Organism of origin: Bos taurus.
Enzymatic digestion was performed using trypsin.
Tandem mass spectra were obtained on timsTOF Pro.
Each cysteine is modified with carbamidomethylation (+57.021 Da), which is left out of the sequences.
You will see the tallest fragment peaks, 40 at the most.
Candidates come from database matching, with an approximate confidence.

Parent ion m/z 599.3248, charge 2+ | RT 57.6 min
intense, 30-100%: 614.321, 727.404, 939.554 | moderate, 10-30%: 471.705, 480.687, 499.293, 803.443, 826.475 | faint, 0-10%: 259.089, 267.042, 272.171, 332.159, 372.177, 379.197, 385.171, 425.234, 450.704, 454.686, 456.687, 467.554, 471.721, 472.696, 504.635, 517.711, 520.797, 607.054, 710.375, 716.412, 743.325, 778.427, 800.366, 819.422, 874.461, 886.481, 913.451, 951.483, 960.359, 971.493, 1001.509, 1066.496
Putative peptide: EELVLDNIPR (0.99)
Molecular formula: C52H88N14O18
Matched intensity: 59%
Cleavages seen: 6 of 9
Source protein: WASH complex subunit 5 (WASHC5, A0A3Q1MD22)
Residues: 352-361
Protein's organism: Bos taurus
Observed mass: 1196.635 Da
Stretches of unproven order: N7-I8, P9-R10
Ion assignments:
272.17,y2+
499.29,y4+
614.32,y5+
727.40,y6+
826.48,y7+
939.55,y8+
259.09,b2+
372.18,b3+
710.38,y6-NH3+